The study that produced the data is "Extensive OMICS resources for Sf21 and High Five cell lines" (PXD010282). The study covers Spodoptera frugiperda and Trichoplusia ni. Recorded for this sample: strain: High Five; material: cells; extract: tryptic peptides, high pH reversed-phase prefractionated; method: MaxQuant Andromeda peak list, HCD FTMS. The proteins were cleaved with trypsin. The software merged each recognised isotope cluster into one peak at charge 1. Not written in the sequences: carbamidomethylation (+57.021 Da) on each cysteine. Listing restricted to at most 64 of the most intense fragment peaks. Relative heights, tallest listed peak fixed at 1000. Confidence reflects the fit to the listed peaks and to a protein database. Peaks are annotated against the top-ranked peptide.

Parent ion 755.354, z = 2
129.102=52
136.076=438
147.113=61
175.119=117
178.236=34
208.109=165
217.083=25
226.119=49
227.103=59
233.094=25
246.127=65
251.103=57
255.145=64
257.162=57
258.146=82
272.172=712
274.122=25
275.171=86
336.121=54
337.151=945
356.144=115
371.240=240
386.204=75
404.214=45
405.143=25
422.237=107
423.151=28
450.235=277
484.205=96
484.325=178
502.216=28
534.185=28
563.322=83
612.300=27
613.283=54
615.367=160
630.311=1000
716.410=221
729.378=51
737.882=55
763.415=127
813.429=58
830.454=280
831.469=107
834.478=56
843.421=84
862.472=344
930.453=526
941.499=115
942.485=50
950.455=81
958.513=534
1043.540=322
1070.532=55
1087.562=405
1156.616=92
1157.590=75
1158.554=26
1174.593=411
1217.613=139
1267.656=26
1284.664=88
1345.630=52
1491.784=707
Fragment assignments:
y1	175.119
y2	272.172
y3	371.240
y4	484.325
y5	615.367
y6	716.410
y7	830.454
y8	958.513
y9	1087.562
y10	1174.593
b3	336.121
b4	423.151
y2-NH3	255.145
y7-NH3	813.429
y8-NH3	941.499
y9-NH3	1070.532
b4-H2O	405.143
b5-H2O	534.185
immonium Y	136.076
Proposed peptide: GDYSEQNTMLVPR
Certainty: 99%
Backbone bonds with an ion: 10 of 12; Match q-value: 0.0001; From protein: Protein PBDC1 (LOC113505832, A0A7E5WVB2); Residues the ladder does not order: G1-Y3